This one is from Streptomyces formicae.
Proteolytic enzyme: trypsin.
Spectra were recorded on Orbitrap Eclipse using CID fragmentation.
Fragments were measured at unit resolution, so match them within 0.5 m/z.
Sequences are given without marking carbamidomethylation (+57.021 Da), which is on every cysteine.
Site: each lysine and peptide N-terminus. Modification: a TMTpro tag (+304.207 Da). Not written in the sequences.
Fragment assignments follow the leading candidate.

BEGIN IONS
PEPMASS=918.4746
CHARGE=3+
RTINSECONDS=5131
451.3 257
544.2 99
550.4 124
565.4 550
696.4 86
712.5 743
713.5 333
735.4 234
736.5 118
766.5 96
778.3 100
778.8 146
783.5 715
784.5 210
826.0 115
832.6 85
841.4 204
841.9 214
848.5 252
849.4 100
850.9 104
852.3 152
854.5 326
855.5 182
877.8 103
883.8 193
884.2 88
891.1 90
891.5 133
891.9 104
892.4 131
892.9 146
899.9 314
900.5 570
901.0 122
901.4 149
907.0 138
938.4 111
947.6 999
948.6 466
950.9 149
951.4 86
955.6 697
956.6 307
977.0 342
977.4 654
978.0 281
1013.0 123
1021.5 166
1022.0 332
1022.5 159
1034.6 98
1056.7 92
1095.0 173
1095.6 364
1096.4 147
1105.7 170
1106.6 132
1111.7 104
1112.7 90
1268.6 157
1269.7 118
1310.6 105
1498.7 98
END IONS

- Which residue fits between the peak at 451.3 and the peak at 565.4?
  That is a gap of 114.1, so it matches asparagine (N) (residue mass 114.0).

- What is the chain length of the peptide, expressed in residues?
  Peptide length = 21 residues.

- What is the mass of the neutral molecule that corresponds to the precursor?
  The m/z less the proton mass (1.00728), all multiplied by 3, is 2752.402 Da.

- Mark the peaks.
  451.3 = y1+ +K; 565.4 = y2+ +N; 712.5 = y3+ +F; 783.5 = y4+ +A; 854.5 = y5+ +A; 955.6 = y6+ +T; 1111.7 = y8+ +GV; 735.4 = b4+; 848.5 = b5+ +L; 947.6 = b6+ +V; 1034.6 = b7+ +S; 1105.7 = b8+ +A; 1268.6 = b9+ +Y; 1498.7 = b11+ +DD; 778.3 = b12++ +G; 899.9 = b15++ +SGV; 950.9 = b16++ +T; 1021.5 = b18++ +AA; 1095.0 = b19++ +F; 841.4 = b14-H2O++; 891.1 = b15-H2O++; 977.0 = b17-H2O++; 713.5 = y3+ isotope; 736.5 = b4+ isotope; 784.5 = y4+ isotope; 849.4 = b5+ isotope; 855.5 = y5+ isotope; 948.6 = b6+ isotope; 956.6 = y6+ isotope; 1106.6 = b8+ isotope; 1112.7 = y8+ isotope; 1269.7 = b9+ isotope

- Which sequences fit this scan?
  DESVLVSAYDDGSGVTAAFNK
P(correct): 0.99
Alternatives: none found

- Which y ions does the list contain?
  y1, y2, y3, y4, y5, y6 and y8.

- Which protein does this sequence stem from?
  Histidine N-alpha-methyltransferase (egtD, A0A291QLZ0), residues 196 to 216.